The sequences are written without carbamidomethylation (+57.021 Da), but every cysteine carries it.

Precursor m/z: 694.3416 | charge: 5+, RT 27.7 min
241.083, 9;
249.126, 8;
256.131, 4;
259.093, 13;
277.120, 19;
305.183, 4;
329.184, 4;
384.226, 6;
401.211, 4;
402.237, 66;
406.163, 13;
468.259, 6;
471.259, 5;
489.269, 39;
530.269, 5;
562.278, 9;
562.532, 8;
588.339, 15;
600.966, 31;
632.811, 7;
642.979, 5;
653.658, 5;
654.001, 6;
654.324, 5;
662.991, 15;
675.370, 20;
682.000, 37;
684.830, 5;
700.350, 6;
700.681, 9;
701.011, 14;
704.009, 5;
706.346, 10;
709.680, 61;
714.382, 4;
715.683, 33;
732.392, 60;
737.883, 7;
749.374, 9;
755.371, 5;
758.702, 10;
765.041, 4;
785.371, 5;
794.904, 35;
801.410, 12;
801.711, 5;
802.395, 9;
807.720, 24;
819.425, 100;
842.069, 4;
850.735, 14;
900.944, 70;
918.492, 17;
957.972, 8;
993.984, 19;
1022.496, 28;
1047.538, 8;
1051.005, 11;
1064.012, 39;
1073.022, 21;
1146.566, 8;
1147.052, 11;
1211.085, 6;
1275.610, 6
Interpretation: VRPDSSGHGNTRPINPDWGTFEEVSGSVSPGTK (confident)
Modified residues: none
Elemental formula: C148H227N45O52
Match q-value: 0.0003
Neutral mass: 3466.672 Da
Ions assigned: 819.425: y9, 900.944: b17(2+), 402.237: y4, 732.392: y8, 1064.012: b20-18(2+), 489.269: y5, 682.000: b19(3+), 794.904: b15(2+), 715.683: b20(3+), 600.966: b17(3+), 1022.496: b19(2+), 807.720: b22(3+), 1073.022: b20(2+), 675.370: y7, 277.120: int. FE, 993.984: b18(2+), 918.492: y10, 588.339: y6, 662.991: b18(3+), 850.735: b23(3+), 259.093: int. EE, 406.163: int. FEE, 801.410: y9-18, 802.395: y9-17, 241.083: int. EE-18, 249.126: int. TF, 1047.538: y11, 632.811: b12(2+), 737.883: b14(2+), 384.226: y4-18, 1211.085: b22(2+), 468.259: b4, 471.259: y5-18, 530.269: b15(3+), 305.183: y3, 401.211: y9-18(2+), 329.184: y7-18(2+), 256.131: int. PGT, 714.382: y8-18

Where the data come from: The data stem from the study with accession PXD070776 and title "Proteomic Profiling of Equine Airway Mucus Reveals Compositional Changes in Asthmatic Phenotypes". Organism of origin: Equus caballus. Sample conditions: material: airway mucus from bronchoalveolar lavage fluid; extract: Alcian Blue precipitated mucus pellet, FASP tryptic digest. Digested with trypsin. For these measurements the instrument was Q Exactive HF and fragmentation was done by HCD.